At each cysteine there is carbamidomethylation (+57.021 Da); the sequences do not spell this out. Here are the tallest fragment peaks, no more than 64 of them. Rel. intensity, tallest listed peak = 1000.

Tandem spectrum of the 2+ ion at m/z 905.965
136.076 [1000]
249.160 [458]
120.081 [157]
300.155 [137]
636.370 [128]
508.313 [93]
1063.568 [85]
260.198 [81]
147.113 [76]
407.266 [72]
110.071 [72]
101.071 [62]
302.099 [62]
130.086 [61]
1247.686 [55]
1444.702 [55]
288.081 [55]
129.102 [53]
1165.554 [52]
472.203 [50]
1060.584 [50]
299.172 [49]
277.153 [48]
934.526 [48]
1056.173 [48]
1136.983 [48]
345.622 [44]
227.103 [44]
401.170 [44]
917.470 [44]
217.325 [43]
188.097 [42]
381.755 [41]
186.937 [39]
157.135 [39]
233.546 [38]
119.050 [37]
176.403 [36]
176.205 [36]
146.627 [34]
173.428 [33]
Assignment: LYGDDALENALQTFIK
Certainty: 0.99
PTMs: none
Calculated mass: 1809.9149 Da
Bond coverage: 9 of 15
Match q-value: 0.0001
Protein match: Exportin-7 (Xpo7, Q9EPK7)
Protein positions: 855-870
Species: Mus musculus
Observed mass: 1809.915 Da
Stretches of unproven order: L1-Y2, G3-D5, A6-L7, N9-L11
Annotated peaks:
  147.113 y1
  260.198 y2
  407.266 y3
  508.313 y4
  636.370 y5
  934.526 y8
  1063.568 y9
  1247.686 y11
  277.153 b2
  129.102 y1-18
  130.086 y1-17
  249.160 a2
  288.081 int(GDD)
  299.172 int(NAL)
  300.155 int(DAL)
  302.099 int(DDA)
  101.071 immonium Q
  120.081 immonium F
  136.076 immonium Y

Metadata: Derived from Mus musculus. The sample: strain: C57BL/6J; material: hippocampus; time: 7 days after status epilepticus induction. The digest was prepared with trypsin. Acquisition was done on Q Exactive.